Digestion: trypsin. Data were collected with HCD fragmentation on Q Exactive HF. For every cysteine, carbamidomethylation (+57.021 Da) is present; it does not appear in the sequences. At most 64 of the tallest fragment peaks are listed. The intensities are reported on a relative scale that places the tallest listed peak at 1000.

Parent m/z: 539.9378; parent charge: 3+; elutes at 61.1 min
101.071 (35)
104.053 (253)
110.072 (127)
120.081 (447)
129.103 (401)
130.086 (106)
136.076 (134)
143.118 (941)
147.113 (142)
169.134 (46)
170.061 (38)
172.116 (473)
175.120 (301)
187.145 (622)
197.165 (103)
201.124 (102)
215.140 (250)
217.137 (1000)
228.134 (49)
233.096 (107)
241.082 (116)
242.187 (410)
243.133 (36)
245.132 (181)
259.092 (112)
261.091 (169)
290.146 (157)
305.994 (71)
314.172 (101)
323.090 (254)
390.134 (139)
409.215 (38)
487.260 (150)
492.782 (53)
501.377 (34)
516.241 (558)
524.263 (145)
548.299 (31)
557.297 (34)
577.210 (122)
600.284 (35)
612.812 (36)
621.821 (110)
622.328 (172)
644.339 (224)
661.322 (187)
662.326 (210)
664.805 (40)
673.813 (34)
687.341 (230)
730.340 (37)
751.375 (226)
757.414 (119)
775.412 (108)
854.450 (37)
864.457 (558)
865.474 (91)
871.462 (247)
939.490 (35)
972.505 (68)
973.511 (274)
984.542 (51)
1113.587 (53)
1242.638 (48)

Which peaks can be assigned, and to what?
175.120: y1; 290.146: y2; 516.241: y4; 644.339: y5; 757.414: y6; 871.462: y7; 984.542: y8; 492.782: y8++; 1113.587: y9; 557.297: y9++; 1242.638: y10; 621.821: y10++; 687.341: y11++; 245.132: b2; 854.450: y7-NH3; 548.299: y9-H2O++; 612.812: y10-H2O++; 217.137: a2; 390.134: internal-MEE; 104.053: imm(M)

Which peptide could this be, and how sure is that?
MIMEELNLKPEDR
Chance of being right: 0.99
Runners-up: none close

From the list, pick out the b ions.
b2.

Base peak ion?
At m/z 217.137 the ion is a2, which denotes the first 2 residues (MI), charge 1+, minus CO.